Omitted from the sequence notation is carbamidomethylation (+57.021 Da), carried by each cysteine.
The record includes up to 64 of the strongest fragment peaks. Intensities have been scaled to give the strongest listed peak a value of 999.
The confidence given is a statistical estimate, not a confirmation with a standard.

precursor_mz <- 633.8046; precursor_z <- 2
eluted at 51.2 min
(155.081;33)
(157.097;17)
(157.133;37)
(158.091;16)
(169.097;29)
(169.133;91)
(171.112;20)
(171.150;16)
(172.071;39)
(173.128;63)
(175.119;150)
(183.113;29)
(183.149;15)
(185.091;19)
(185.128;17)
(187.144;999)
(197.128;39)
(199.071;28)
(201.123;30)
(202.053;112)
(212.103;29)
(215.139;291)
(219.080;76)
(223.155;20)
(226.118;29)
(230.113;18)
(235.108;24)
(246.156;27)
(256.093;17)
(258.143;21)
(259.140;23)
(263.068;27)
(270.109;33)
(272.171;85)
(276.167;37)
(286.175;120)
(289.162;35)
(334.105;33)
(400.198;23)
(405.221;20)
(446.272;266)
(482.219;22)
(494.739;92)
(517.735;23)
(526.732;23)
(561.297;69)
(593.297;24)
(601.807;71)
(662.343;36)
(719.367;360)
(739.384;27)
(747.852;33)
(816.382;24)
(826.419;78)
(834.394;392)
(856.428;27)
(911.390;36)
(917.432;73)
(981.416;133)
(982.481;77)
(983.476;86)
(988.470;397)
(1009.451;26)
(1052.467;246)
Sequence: TIAM[+15.9949]DGTDGLTR
Posterior probability: 0.99
Modified residues: oxidation on M4
Chemical formula: C50H87N15O21S
Calculated mass: 1265.5922 Da
Precursor error: +2.0 ppm
Explained intensity: 73%
Bond coverage: 9 of 11
Observed mass: 1265.595 Da
Marked peaks: internal IA-28 (157.133), y1-17 (158.091), internal GL (171.112), y1 (175.119), internal IA (185.128), a2 (187.144), b2-18 (197.128), b2 (215.139), internal AM[+15.9949] (219.080), y2-17 (259.140), internal M[+15.9949]D (263.068), y2 (276.167), b3 (286.175), internal AM[+15.9949]D (334.105), y4 (446.272), y9-18^2 (482.219), y10-64^2 (494.739), y10-18^2 (517.735), y10^2 (526.732), y5 (561.297), p-64^2 (601.807), y6 (662.343), y7 (719.367), y8-18 (816.382), y8 (834.394), y9-64 (917.432), y10-64 (988.470), y10 (1052.467)

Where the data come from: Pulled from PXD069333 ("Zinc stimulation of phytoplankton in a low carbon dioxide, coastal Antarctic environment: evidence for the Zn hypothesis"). The digesting enzyme was trypsin. Note that the instrument was Orbitrap Fusion.